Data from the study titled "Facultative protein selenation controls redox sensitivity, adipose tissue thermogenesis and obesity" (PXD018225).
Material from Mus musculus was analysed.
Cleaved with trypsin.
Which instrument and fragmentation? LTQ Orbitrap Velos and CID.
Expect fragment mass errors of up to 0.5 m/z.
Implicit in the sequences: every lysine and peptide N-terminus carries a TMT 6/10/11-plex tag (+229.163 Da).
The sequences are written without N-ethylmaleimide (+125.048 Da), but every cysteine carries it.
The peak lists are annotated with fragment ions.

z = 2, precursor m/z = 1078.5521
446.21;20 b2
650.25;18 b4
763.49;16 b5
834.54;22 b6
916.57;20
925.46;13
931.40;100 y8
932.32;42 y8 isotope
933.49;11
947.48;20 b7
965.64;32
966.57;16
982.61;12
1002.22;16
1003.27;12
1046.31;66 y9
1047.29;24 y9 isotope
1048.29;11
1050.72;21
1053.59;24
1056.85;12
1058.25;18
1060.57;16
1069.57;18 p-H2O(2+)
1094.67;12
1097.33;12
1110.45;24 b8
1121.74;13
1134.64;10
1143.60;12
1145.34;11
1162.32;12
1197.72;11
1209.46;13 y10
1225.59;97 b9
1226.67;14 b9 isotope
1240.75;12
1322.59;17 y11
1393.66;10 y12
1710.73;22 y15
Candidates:
1. TDGFLALYN[Deamidated]GLSASLCR - 90%
Mods: deamidation on N9 | Molecular formula: C93[13C]4H151N22[15N]O30S | Monoisotopic mass: 2155.0822 Da | Precursor error: +3.4 ppm | Bond coverage: 7 of 16 | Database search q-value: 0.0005 | Organism: Mus musculus